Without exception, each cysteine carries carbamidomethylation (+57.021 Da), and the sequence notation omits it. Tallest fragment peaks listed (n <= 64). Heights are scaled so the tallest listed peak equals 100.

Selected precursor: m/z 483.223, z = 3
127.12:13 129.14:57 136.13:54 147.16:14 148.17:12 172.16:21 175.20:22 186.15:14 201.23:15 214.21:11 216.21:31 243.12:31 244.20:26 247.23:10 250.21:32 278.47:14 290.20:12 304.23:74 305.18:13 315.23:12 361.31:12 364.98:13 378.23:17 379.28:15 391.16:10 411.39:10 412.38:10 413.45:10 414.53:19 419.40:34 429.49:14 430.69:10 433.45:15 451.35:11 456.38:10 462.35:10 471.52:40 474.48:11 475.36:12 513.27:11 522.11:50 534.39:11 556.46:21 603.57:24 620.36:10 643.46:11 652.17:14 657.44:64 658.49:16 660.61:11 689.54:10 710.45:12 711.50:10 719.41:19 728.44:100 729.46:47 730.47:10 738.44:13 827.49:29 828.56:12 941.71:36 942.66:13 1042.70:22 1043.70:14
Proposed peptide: AGNYTNVATHDER
Probability: 99%
Elemental formula: C59H90N20O23 | Matched intensity: 59% | From protein: Proline dehydrogenase (DR_0814, Q9RW55) | Protein positions: 221-233 | Species: Deinococcus radiodurans | Precursor neutral mass: 1446.647 Da | Residues the ladder does not order: A1-G2
Marked peaks:
129.14 → b2
136.13 → immonium Y
175.20 → y1
243.12 → b3
304.23 → y2
364.98 → y6^2+
414.53 → y7^2+
419.40 → y3
471.52 → y8^2+
522.11 → y9^2+
556.46 → y4
603.57 → y10^2+
657.44 → y5
658.49 → y5 13C
660.61 → y11^2+
728.44 → y6
729.46 → y6 13C
827.49 → y7
828.56 → y7 13C
941.71 → y8
942.66 → y8 13C
1042.70 → y9
1043.70 → y9 13C

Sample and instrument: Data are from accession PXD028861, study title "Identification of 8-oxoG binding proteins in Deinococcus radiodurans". The sample under study is from Deinococcus radiodurans R1 = ATCC 13939 = DSM 20539. Sample conditions: strain: R1 (ATCC 13939); material: whole-cell lysate; genotype: wild type; treatment: 8-oxoG-modified RNA bait; medium: TGY; time: harvested at OD600 0.8; extract: RNA affinity pull-down eluate. Proteolysis was carried out with trypsin. Precursor fragmentation: HCD. Fragment tolerance: 0.5 m/z.